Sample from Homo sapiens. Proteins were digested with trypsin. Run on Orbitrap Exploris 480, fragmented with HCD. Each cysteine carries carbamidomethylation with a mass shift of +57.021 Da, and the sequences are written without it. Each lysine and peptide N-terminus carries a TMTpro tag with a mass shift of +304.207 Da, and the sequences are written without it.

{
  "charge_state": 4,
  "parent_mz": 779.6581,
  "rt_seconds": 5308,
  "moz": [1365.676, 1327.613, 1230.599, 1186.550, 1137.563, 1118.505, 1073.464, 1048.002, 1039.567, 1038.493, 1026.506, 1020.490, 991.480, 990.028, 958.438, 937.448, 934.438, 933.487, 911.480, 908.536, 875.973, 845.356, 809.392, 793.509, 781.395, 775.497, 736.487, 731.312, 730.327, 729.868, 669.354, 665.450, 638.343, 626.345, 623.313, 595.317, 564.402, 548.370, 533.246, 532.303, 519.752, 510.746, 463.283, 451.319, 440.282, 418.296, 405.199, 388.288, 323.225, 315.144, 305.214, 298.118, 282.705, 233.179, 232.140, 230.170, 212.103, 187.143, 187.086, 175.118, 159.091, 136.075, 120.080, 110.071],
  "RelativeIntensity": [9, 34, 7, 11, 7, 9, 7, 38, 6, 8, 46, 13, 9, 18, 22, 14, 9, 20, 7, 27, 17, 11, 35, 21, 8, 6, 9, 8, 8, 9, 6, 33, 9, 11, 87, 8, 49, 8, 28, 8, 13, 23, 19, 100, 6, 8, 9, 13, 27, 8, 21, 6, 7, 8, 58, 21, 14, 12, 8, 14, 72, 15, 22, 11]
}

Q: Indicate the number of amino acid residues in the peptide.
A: Number of residues: 22.

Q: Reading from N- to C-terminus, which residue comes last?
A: Lysine, K.

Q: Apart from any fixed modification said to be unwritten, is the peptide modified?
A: Yes, list deamidation on N17.

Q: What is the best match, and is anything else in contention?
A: GTCWQTVIDGRCEININ[Deamidated]GATLK (confidence 0.99)

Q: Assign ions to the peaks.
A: 159.09 immonium W, 282.71 y(2)(2+), 305.21 intact tag, 315.14 WQ internal, 451.32 y(1), 463.28 b(2), 564.40 y(2), 595.32 a(3), 623.31 b(3), 665.45 y(3), 736.49 y(4), 775.50 y(5)-H2O, 781.40 b(11)-NH3(2+), 793.51 y(5), 809.39 b(4), 875.97 y(13)(2+), 908.54 y(6), 933.49 y(14)(2+), 934.44 b(13)(2+), 937.45 b(5), 990.03 y(15)(2+), 1020.49 b(6)-H2O, 1038.49 b(6), 1039.57 y(16)(2+), 1048.00 b(15)(2+), 1137.56 b(7), 1365.68 b(9)